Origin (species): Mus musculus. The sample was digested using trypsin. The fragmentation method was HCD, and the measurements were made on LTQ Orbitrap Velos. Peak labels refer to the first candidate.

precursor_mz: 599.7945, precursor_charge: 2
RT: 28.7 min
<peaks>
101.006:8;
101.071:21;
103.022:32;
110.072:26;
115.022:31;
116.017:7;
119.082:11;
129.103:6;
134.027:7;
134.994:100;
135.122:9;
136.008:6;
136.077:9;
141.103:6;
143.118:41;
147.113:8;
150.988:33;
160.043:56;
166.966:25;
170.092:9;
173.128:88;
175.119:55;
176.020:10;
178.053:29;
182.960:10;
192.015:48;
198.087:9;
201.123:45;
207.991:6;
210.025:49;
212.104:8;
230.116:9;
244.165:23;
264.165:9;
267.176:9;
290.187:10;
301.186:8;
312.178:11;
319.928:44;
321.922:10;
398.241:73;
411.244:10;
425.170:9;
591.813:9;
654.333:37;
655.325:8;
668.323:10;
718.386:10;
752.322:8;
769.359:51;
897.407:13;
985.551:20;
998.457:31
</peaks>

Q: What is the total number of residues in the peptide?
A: It has 10 residues.

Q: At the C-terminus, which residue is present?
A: It is arginine (R).

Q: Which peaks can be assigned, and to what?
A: [(175.119, "y1 +R"), (312.178, "y2 +H"), (411.244, "y3 +V"), (654.333, "y5 +NE"), (769.359, "y6 +D"), (897.407, "y7 +Q"), (998.457, "y8 +T"), (201.123, "b2 +SL"), (752.322, "y6-NH3"), (173.128, "a2"), (101.071, "immonium Q"), (110.072, "immonium H")]

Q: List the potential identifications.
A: SLTQDNEVHR, almost certain

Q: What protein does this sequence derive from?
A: Little elongation complex subunit 2 (Ice2, Q3UZ18), residues 529 to 538.

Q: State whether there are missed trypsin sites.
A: No missed sites.